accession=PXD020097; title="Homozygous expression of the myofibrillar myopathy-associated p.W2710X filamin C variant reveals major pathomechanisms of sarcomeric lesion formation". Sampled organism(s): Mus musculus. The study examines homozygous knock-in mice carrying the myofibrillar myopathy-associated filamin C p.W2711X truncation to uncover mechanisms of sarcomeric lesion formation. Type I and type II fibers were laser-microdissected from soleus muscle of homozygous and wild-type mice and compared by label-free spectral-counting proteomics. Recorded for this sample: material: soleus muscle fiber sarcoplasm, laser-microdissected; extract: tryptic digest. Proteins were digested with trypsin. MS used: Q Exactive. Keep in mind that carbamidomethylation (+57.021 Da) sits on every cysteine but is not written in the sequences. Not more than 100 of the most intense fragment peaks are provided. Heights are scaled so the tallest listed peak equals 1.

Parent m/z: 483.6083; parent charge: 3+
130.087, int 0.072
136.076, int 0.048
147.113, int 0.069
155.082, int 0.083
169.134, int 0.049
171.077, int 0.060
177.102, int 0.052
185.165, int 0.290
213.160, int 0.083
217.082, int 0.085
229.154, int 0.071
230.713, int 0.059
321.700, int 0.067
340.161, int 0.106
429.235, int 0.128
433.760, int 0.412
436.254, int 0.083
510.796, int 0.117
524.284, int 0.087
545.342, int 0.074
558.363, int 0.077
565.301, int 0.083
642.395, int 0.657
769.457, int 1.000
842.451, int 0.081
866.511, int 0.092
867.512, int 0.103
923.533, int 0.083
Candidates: {"VLDTPGPPQNLAVK": 0.90}
PTMs: none
Elemental formula: C65H109N17O20
Calculated monoisotopic mass: 1447.8035 Da
Precursor mass error: -0.3 ppm
Protein match: Titin (Ttn, A2ASS6)
Protein positions: 25901-25914
Organism: Mus musculus
Observed mass: 1447.803 Da
Peak annotations: 769.457 (y7) | 433.760 (y8^2) | 185.165 (a2) | 429.235 (b4) | 510.796 (y10^2) | 340.161 (int(PQN)) | 866.511 (y8) | 524.284 (int(PQNLA)) | 217.082 (int(DT)) | 155.082 (int(PG)) | 213.160 (b2) | 565.301 (b6-H2O) | 923.533 (y9) | 130.087 (y1-NH3) | 229.154 (y2-NH3) | 147.113 (y1)